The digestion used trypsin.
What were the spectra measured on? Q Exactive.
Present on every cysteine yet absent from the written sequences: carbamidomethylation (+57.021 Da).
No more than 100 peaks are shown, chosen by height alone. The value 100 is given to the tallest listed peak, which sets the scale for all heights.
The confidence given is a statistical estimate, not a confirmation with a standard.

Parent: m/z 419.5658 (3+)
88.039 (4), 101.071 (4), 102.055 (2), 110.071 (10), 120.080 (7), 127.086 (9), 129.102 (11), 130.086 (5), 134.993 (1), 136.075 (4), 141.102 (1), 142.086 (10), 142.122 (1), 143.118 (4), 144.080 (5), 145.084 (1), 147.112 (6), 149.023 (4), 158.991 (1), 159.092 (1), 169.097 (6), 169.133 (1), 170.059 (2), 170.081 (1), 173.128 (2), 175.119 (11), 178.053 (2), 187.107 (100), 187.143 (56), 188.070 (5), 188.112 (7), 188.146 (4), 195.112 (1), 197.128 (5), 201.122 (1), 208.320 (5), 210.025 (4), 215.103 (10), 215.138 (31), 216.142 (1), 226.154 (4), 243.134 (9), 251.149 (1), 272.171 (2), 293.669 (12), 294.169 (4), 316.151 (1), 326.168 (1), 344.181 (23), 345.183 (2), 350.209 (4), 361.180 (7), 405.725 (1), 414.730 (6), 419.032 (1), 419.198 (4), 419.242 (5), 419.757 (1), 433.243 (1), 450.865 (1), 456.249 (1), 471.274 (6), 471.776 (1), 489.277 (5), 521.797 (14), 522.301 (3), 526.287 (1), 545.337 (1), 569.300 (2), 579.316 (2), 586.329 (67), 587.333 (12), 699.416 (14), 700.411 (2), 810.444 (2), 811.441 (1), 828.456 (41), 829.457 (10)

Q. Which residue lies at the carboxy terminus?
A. It is arginine (R).

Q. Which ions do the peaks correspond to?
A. 88.04 (a1), 102.06 (Imm-E), 173.13 (internal VT-CO), 175.12 (y1), 187.11 (a2), 187.14 (internal TI-CO), 188.11 (a2 isotope), 188.15 (internal TI-CO isotope), 197.13 (internal TI-H2O), 201.12 (internal VT), 215.10 (b2), 215.14 (internal TI), 216.14 (internal TI isotope), 226.15 (internal PK), 243.13 (internal IE), 293.67 (y5++), 294.17 (y5++ isotope), 316.15 (b3), 326.17 (internal TIE-H2O), 344.18 (internal TIE), 345.18 (internal TIE isotope), 350.21 (y6++), 361.18 (y3), 405.73 (y7-H2O++), 414.73 (y7++), 471.27 (y8++), 471.78 (y8++ isotope), 489.28 (y4), 521.80 (y9++), 522.30 (y9++ isotope), 569.30 (y5-NH3), 586.33 (y5), 587.33 (y5 isotope), 699.42 (y6), 810.44 (y7-H2O), 811.44 (y7-H2O isotope), 828.46 (y7), 829.46 (y7 isotope)

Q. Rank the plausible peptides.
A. DVTIEIPKGER (confidence 99%)

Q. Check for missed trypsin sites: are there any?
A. The number of missed sites is 1: after K8.

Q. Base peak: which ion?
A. Ion a2 is the peak at m/z 187.107: the first 2 residues (DV), charge 1+, minus CO.

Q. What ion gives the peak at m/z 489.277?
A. The signal at m/z 489.277 corresponds to y4, namely the last 4 residues (KGER), charge 1+.

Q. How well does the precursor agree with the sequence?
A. The error is -1.3 ppm relative to the theoretical m/z of 419.5663.